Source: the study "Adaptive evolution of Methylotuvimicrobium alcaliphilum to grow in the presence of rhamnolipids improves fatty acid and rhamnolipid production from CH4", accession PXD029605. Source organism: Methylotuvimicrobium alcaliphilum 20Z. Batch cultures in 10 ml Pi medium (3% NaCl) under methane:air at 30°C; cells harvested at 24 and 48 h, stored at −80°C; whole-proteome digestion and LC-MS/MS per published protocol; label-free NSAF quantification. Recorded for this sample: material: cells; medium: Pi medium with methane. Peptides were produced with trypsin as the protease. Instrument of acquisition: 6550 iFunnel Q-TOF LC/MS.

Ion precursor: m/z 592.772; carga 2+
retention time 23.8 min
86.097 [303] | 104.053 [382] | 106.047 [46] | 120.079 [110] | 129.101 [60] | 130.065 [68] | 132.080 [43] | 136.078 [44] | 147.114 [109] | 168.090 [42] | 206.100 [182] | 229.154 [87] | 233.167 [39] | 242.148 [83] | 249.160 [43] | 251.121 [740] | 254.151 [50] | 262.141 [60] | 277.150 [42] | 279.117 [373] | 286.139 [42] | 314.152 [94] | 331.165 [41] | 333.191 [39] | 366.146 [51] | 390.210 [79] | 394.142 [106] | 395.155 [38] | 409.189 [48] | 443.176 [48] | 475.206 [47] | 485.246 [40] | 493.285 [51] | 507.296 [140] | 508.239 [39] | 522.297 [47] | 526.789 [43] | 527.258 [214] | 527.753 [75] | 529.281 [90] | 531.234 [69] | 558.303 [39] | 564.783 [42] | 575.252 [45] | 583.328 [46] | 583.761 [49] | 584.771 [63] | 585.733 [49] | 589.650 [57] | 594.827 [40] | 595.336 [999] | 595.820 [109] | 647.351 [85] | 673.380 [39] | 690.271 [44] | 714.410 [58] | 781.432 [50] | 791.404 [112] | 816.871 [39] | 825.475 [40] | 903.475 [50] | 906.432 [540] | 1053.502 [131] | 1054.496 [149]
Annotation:
| m/z | ion |
|---|---|
| 104.05 | imm M |
| 120.08 | imm F |
| 129.10 | y1-H2O |
| 147.11 | y1 |
| 251.12 | a2 |
| 279.12 | b2 |
| 333.19 | y2 |
| 366.15 | a3 |
| 390.21 | y3 |
| 394.14 | b3 |
| 527.26 | y10^2 |
| 583.76 | p-H2O^2 |
| 647.35 | y6 |
| 791.40 | y8 |
| 906.43 | y9 |
| 1053.50 | y10 |
Match: MFDGSSVAGWK
Estimated probability: 0.99
Also possible: -
Formula: C53H77N13O16S; Monoisotopic mass: 1183.5332 Da; Backbone bonds with an ion: 7 of 10; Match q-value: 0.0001; Protein match: Glutamine synthetase (glnA, G4T2S0); Residues: 49-59; Taxon: Methylotuvimicrobium alcaliphilum